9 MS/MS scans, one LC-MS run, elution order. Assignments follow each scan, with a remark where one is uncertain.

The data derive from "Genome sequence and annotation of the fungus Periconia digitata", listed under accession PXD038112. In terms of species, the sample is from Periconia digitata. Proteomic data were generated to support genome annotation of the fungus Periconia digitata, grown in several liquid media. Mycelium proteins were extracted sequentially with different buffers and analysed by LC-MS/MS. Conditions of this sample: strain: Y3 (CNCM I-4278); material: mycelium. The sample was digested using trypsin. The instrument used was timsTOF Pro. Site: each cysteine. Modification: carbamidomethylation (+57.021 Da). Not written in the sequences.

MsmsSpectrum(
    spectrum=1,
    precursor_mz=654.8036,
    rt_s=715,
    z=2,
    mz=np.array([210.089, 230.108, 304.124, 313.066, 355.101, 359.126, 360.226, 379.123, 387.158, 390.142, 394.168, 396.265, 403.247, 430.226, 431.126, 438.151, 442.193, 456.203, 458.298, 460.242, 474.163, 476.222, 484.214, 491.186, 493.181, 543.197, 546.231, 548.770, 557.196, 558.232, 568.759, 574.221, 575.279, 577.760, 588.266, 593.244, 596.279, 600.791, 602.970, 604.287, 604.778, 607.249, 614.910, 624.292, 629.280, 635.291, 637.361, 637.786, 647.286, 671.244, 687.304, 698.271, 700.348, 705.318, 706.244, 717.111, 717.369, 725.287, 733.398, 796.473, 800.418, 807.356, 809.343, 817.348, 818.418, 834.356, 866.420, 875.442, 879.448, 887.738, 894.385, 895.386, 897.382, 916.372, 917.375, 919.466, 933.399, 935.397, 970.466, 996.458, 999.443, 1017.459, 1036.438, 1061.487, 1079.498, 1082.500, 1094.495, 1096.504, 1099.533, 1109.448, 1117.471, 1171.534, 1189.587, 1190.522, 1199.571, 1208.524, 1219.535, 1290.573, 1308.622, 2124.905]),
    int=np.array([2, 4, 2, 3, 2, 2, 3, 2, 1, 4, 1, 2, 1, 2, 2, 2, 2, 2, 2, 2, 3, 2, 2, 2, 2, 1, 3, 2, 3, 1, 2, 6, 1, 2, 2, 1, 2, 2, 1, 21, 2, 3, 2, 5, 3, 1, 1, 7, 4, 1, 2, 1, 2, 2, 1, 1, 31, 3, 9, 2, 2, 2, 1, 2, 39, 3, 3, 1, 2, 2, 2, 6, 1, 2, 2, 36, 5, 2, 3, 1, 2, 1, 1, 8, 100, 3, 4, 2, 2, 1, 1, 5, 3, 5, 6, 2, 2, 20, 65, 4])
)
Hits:
- TQCTTLEDNVK - confident, 99%
Identified fragments: 360.226 is y3 +NVK, 604.287 is y5 +ED, 717.369 is y6 +L, 818.418 is y7 +T, 919.466 is y8 +T, 460.242 is y8 2+, 1079.498 is y9 +C, 230.108 is b2 +TQ, 390.142 is b3 +C, 491.186 is b4 +T, 705.318 is b6 +TL, 834.356 is b7 +E, 700.348 is y6-NH3, 800.418 is y7-H2O, 1061.487 is y9-H2O, 1190.522 is y10-NH3, 474.163 is b4-NH3, 574.221 is b5-H2O, 687.304 is b6-H2O, 817.348 is b7-NH3

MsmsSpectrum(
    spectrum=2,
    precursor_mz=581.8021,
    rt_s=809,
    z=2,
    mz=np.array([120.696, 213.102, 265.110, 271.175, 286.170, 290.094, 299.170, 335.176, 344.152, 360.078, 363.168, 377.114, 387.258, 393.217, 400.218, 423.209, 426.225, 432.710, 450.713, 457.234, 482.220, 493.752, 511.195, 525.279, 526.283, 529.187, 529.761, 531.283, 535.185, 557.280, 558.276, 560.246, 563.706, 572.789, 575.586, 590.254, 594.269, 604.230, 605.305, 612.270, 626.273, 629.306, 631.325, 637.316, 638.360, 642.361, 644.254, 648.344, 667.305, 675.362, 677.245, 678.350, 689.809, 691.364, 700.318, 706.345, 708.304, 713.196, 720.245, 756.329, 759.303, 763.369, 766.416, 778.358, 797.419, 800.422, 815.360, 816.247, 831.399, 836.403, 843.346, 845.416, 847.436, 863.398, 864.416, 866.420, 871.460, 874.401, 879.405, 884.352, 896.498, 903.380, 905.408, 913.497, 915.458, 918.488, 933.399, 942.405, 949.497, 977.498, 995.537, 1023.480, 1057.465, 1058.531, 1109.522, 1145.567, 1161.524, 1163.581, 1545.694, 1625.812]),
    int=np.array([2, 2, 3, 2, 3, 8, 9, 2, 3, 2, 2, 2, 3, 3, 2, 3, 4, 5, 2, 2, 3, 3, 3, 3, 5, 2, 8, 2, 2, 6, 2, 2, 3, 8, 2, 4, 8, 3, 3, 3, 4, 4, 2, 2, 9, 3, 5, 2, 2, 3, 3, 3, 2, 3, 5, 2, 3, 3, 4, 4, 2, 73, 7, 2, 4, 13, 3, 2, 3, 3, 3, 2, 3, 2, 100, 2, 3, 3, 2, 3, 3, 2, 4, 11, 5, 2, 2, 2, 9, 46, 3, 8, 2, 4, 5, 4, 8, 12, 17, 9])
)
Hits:
- NALTGLNM(+15.99)GGAK - leaning, 65%
- other - doubtful, 35%
Identified fragments: 706.345 is y7, 763.369 is y8 +G, 864.416 is y9 +T, 432.710 is y9 2+, 977.498 is y10 +L, 299.170 is b3 +NAL, 400.218 is b4 +T, 457.234 is b5 +G, 831.399 is b8 +LNM(+15.99), 800.422 is y9-CH4SO, 913.497 is y10-CH4SO, 271.175 is a3, 572.789 is parent-H2O 2+

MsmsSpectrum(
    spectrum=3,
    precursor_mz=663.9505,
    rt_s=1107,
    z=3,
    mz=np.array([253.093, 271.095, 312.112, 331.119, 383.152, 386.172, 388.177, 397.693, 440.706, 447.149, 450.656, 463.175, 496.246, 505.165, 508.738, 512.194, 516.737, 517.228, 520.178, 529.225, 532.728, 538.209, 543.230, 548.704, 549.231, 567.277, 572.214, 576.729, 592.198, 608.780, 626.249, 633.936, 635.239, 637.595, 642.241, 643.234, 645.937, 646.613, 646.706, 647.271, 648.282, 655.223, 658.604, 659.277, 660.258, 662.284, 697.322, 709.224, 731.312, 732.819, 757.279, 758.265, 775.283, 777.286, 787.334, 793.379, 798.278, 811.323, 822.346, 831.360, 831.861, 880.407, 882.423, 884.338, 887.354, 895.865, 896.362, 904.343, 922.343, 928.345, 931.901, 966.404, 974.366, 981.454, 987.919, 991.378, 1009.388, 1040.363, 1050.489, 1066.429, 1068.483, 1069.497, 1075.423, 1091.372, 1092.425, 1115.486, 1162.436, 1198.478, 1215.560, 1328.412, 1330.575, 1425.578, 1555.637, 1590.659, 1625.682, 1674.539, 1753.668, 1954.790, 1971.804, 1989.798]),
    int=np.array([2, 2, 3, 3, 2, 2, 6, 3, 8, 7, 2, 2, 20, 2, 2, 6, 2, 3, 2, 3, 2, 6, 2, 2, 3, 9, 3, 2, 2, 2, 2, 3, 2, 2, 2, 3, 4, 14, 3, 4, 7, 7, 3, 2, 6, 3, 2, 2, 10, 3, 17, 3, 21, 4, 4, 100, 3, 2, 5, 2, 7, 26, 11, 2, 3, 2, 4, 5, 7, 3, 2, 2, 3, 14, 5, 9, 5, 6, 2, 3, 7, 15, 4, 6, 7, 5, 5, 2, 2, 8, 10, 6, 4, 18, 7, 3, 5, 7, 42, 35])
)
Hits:
- QAEAEMDFSTSPEAPHDK - confident, 99%
Identified fragments: 496.246 is y4, 567.277 is y5 +A, 793.379 is y7 +PE, 880.407 is y8 +S, 440.706 is y8 2+, 981.454 is y9 +T, 1068.483 is y10 +S, 1215.560 is y11 +F, 1330.575 is y12 +D, 731.312 is y13 2+ +M, 1590.659 is y14 +E, 831.360 is y15 2+ +A, 895.865 is y16 2+ +E, 529.225 is b5, 660.258 is b6 +M, 775.283 is b7 +D, 922.343 is b8 +F, 1009.388 is b9 +S, 1050.489 is y10-H2O, 822.346 is y15-H2O 2+, 887.354 is y16-NH3 2+, 312.112 is b3-NH3, 383.152 is b4-NH3, 512.194 is b5-NH3, 642.241 is b6-H2O, 643.234 is b6-NH3, 757.279 is b7-H2O, 758.265 is b7-NH3, 904.343 is b8-H2O, 991.378 is b9-H2O, 1092.425 is b10-H2O, 253.093 is HD internal, 447.149 is AEMD internal, 647.271 is PEAPHD internal, 896.362 is y16 2+ iso1

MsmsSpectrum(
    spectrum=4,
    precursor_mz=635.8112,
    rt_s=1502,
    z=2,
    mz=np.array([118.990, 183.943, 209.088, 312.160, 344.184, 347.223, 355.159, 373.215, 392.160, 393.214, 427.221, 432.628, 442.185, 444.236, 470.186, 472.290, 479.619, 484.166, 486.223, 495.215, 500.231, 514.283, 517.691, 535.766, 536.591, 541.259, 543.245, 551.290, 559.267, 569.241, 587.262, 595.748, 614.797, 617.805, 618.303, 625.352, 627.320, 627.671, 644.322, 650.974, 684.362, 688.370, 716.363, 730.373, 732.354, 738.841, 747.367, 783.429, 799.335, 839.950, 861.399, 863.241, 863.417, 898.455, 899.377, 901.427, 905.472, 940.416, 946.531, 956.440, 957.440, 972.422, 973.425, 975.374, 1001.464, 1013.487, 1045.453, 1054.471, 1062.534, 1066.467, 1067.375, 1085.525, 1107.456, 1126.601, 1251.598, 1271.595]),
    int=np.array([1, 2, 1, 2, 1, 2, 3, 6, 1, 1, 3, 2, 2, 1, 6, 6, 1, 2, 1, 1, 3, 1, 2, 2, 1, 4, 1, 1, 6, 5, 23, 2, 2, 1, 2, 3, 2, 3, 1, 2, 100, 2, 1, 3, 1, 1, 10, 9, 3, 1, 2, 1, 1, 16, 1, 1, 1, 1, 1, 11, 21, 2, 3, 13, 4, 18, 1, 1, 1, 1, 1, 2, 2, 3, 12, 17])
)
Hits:
- SGLDDVPDVPTR - confident, 99%
Identified fragments: 373.215 is y3 +PTR, 472.290 is y4 +V, 684.362 is y6 +PD, 783.429 is y7 +V, 898.455 is y8 +D, 1013.487 is y9 +D, 587.262 is b6, 799.335 is b8 +PD, 355.159 is b4-H2O, 470.186 is b5-H2O, 559.267 is a6

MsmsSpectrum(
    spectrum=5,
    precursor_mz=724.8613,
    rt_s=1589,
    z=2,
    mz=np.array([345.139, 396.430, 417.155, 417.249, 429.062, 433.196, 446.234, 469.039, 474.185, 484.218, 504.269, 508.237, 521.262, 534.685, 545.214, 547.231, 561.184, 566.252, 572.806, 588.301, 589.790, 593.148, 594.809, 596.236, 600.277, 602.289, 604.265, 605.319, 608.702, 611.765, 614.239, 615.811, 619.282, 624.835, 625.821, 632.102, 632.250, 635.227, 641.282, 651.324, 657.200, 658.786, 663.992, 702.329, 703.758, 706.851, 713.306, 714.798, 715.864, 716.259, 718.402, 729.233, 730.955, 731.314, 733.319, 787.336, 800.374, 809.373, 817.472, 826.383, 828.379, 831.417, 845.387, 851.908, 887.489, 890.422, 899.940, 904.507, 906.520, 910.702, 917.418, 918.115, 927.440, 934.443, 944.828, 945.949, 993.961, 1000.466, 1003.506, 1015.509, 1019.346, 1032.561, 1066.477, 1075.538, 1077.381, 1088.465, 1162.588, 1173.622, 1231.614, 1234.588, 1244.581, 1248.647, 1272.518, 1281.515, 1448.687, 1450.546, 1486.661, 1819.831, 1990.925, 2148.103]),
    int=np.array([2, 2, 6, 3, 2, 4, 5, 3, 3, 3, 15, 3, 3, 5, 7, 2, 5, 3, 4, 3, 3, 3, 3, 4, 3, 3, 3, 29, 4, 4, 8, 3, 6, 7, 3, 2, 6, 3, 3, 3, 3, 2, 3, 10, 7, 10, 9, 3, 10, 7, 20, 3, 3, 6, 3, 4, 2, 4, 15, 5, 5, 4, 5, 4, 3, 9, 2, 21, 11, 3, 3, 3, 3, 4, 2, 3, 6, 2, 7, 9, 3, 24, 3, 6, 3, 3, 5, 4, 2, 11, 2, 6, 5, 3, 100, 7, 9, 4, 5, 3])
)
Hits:
- EASEQSVLTSIER - confident, 99%
Identified fragments: 417.249 is y3 +IER, 504.269 is y4 +S, 605.319 is y5 +T, 718.402 is y6 +L, 817.472 is y7 +V, 904.507 is y8 +S, 1032.561 is y9 +Q, 1248.647 is y11 +SE, 624.835 is y11 2+, 417.155 is b4, 545.214 is b5 +Q, 632.250 is b6 +S, 731.314 is b7 +V, 588.301 is y5-NH3, 887.489 is y8-NH3, 572.806 is y10-NH3 2+, 1231.614 is y11-NH3, 615.811 is y11-H2O 2+, 651.324 is y12-H2O 2+, 614.239 is b6-H2O, 713.306 is b7-H2O, 826.383 is b8-H2O, 927.440 is b9-H2O, 715.864 is parent-H2O 2+, 345.139 is SEQ internal

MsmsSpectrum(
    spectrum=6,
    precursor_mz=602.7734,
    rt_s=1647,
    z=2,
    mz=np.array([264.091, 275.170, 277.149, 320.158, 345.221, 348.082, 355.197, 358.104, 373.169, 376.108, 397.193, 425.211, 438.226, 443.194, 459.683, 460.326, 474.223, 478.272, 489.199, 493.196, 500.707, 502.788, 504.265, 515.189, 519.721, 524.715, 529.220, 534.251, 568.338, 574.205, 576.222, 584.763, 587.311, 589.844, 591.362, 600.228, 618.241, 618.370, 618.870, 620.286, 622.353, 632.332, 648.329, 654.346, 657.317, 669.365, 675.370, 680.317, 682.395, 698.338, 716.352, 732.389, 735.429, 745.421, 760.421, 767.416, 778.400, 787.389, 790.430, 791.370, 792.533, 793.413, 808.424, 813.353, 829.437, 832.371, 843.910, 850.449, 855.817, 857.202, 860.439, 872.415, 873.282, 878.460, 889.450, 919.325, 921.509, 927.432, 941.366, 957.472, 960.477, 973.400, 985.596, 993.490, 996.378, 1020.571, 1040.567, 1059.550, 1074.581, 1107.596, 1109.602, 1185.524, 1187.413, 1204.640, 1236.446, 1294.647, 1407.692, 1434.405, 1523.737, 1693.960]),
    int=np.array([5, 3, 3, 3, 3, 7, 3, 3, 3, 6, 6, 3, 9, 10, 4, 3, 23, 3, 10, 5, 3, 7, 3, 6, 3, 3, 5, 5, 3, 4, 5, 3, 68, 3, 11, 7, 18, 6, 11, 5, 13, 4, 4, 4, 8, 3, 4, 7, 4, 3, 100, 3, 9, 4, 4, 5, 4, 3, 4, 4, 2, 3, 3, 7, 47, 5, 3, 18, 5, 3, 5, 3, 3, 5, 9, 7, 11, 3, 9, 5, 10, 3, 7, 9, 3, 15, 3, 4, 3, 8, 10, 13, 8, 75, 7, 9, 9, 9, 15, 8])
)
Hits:
- EDMIELPSDR - confident, 99%
Identified fragments: 474.223 is y4, 587.311 is y5 +L, 716.352 is y6 +E, 829.437 is y7 +I, 960.477 is y8 +M, 489.199 is b4, 618.241 is b5 +E, 698.338 is y6-H2O, 358.104 is b3-H2O, 600.228 is b5-H2O

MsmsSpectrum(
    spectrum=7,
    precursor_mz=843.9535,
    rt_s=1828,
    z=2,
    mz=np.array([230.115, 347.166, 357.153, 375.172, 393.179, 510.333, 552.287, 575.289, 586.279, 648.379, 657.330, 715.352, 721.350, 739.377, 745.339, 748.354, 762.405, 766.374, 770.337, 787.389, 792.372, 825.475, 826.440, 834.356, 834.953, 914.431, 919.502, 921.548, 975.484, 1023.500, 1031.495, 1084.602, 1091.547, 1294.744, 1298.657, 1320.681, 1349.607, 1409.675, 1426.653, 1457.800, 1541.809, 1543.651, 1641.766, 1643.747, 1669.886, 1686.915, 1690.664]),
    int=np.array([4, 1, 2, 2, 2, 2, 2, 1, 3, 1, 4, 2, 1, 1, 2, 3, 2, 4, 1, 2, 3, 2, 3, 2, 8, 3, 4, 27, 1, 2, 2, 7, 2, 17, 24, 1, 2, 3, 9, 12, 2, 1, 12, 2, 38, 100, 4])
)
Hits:
- QTYPLYPSVQHLLK - fairly confident, 90%
Identified fragments: 510.333 is y4, 921.548 is y8, 1084.602 is y9 +Y, 1294.744 is y11 +PL, 1457.800 is y12 +Y, 230.115 is b2 +QT, 393.179 is b3 +Y, 766.374 is b6 +PLY, 1541.809 is y13-NH3, 375.172 is b3-H2O, 586.279 is b5-NH3, 748.354 is b6-H2O, 762.405 is b13-NH3 2+, 834.953 is parent-H2O 2+, 1686.915 is parent

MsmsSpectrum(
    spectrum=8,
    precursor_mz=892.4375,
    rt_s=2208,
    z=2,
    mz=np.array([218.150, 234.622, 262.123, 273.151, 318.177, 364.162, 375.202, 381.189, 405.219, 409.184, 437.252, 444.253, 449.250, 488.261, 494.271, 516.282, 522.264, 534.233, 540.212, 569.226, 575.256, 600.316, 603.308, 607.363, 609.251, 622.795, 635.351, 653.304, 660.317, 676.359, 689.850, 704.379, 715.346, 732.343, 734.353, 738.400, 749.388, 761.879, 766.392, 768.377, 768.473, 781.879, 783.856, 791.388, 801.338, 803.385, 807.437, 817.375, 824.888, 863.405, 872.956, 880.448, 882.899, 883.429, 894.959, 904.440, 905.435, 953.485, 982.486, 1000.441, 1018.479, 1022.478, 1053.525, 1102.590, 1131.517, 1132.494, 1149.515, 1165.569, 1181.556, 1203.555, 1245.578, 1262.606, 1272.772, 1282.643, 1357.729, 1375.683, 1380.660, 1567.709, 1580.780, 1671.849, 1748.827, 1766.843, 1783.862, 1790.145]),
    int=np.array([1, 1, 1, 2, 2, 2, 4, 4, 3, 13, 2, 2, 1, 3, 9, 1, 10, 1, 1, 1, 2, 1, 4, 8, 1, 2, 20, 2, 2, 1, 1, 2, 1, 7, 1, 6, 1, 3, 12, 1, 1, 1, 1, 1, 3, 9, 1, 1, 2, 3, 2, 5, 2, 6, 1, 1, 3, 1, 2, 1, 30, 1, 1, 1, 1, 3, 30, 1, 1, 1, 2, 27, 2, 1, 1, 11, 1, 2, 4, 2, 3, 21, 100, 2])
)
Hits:
- GFGFILMNTAEQADAAK - confident, 99%
Identified fragments: 218.150 is y2 +AK, 603.308 is y6, 732.343 is y7 +E, 803.385 is y8 +A, 904.440 is y9 +T, 1018.479 is y10 +N, 1149.515 is y11 +M, 575.256 is y11 2+, 1262.606 is y12 +L, 1375.683 is y13 +I, 761.879 is y14 2+ +F, 262.123 is b3 +GFG, 409.184 is b4 +F, 522.264 is b5 +I, 635.351 is b6 +L, 766.392 is b7 +M, 880.448 is b8 +N, 1181.556 is b11 +TAE, 1380.660 is b13 +QA, 1131.517 is y11-H2O, 1132.494 is y11-NH3, 1245.578 is y12-NH3, 622.795 is y12-H2O 2+, 781.879 is y15-NH3 2+, 863.405 is b8-NH3, 381.189 is a4, 494.271 is a5, 738.400 is a7, 883.429 is parent-H2O 2+, 1783.862 is parent

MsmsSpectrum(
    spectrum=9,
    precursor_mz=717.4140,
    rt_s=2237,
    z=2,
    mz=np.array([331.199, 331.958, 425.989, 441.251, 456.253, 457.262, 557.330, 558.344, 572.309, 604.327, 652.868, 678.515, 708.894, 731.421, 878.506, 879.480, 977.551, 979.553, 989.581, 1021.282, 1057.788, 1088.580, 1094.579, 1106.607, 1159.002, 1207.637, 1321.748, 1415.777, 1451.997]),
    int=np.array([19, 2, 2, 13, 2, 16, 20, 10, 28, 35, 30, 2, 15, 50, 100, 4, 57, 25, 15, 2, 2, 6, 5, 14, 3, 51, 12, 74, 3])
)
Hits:
- ILTEVFSTIVSPK - confident, 99%
Identified fragments: 331.199 is y3 +SPK, 731.421 is y7, 878.506 is y8 +F, 977.551 is y9 +V, 1106.607 is y10 +E, 1207.637 is y11 +T, 604.327 is y11 2+, 457.262 is b4, 1088.580 is y10-H2O, 708.894 is parent-NH3 2+